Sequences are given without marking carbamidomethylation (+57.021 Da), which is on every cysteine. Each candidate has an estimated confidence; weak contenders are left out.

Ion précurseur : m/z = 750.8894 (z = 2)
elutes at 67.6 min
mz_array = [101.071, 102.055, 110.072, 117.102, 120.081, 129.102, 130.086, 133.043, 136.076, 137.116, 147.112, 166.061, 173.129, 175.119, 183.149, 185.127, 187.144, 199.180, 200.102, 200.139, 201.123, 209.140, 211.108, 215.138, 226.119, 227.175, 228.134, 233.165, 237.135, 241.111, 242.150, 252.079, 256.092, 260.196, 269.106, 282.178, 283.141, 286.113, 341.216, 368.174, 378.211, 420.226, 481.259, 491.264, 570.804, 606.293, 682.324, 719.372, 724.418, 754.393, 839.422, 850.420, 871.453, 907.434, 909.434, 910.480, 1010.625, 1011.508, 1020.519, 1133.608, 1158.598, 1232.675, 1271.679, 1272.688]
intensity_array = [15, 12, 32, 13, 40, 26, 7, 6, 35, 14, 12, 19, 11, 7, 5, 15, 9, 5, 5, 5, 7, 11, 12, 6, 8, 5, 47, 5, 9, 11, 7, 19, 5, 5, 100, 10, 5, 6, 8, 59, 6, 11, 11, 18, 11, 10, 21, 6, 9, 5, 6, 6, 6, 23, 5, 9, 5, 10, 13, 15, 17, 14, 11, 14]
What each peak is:
- y1, 147.112
- y2, 260.196
- y3, 420.226
- y4, 491.264
- y5, 606.293
- y6, 719.372
- y7, 850.420
- y8, 907.434
- y9, 1020.519
- y10, 1133.608
- y11, 1232.675
- b2, 269.106
- b3, 368.174
- b4, 481.259
- y1-H2O, 129.102
- y1-NH3, 130.086
- a2, 241.111
- imm(H), 110.072
- imm(C(cam)), 133.043
Match: MHVLLGMLDACIK (0.99)
Elemental formula: C65H113N17O17S3; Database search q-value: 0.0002; Protein's organism: Homo sapiens; Measured neutral mass: 1499.764 Da; Stretches of unproven order: M1-H2

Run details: Sample: Homo sapiens. Recorded for this sample: strain: HEK293T; material: nuclear extract pull-down; extract: mononucleosome pull-down, in-gel digest; bait: H2AK119ub1 mononucleosome and unmodified H2A mononucleosome mixed. The proteins underwent trypsin digestion. The mass spectrometer used was Q Exactive, with HCD as the fragmentation method.